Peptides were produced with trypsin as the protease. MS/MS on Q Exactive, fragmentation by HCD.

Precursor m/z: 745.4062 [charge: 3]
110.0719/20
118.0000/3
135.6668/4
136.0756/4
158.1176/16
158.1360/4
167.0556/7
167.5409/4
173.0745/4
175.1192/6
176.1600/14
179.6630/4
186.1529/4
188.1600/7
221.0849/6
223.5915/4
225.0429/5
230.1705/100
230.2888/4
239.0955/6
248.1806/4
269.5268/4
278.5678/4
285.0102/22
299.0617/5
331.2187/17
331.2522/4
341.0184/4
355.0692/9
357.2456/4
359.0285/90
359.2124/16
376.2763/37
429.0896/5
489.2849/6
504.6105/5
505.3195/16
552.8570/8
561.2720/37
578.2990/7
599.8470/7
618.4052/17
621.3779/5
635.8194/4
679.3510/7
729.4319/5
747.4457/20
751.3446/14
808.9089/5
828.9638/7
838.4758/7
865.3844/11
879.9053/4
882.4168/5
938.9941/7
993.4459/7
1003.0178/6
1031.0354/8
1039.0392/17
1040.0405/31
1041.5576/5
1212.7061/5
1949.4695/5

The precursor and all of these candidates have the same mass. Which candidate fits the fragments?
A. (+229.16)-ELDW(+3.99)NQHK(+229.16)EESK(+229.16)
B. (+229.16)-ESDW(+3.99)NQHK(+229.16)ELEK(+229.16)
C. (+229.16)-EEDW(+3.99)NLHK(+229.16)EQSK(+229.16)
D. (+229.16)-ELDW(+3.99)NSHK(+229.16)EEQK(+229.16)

B.

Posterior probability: 90%
Assigned peaks:
376.2763	y1 +K(+229.16)
505.3195	y2 +E
618.4052	y3 +L
747.4457	y4 +E
552.8570	y5++ +K(+229.16)
621.3779	y6++ +H
359.2124	b1 +(+229.16)-E
561.2720	b3 +SD
751.3446	b4 +W(+3.99)
865.3844	b5 +N
993.4459	b6 +Q
808.9089	b9++ +HK(+229.16)E
729.4319	y4-H2O
828.9638	y9-NH3++
331.2187	a1
110.0719	Imm-H
230.1705	intact tag